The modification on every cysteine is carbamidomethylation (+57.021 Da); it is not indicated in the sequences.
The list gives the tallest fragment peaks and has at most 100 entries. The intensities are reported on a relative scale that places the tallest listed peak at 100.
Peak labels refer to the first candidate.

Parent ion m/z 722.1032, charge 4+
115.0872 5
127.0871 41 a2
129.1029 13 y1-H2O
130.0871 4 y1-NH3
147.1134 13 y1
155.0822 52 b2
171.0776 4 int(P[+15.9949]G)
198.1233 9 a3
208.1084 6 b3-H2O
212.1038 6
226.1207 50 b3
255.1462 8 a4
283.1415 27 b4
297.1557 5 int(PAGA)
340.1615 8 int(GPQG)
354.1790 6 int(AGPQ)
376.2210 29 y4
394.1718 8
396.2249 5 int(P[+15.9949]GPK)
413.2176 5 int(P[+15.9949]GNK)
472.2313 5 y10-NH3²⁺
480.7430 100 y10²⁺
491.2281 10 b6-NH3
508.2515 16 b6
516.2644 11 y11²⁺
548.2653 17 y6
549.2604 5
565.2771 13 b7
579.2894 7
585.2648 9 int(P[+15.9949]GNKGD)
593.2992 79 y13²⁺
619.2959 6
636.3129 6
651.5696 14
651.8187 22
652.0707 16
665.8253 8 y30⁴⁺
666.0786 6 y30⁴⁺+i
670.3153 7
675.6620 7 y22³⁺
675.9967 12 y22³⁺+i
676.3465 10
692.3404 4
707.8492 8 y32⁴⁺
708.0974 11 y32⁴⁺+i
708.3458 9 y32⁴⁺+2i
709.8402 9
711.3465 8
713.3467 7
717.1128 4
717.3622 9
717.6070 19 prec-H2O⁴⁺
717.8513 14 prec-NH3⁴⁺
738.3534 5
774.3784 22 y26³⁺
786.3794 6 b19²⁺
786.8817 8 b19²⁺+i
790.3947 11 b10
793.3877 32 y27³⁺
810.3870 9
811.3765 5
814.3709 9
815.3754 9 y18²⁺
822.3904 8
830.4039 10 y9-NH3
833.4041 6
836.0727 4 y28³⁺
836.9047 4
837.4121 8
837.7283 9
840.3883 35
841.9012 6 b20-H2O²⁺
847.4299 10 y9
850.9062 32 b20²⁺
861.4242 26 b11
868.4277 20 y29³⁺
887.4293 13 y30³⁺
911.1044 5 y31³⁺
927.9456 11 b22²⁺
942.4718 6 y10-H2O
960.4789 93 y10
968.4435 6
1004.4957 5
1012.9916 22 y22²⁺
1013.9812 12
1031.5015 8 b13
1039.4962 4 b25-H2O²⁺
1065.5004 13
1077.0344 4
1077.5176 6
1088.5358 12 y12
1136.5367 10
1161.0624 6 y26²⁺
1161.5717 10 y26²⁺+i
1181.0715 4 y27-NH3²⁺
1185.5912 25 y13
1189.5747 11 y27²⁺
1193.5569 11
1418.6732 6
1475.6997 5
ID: GPAGPQGPAGAP[+15.9949]GPKGNSGEPGAP[+15.9949]GNKGDTGAK
How sure: 0.60
Observed mass: 2884.384 Da

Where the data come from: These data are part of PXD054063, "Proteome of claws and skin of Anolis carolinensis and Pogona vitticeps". Species listed for the study: Anolis carolinensis and Pogona vitticeps. Recorded for this sample: material: back skin. The enzyme used for digestion was trypsin. Instrument and fragmentation method: Orbitrap Exploris 480, HCD.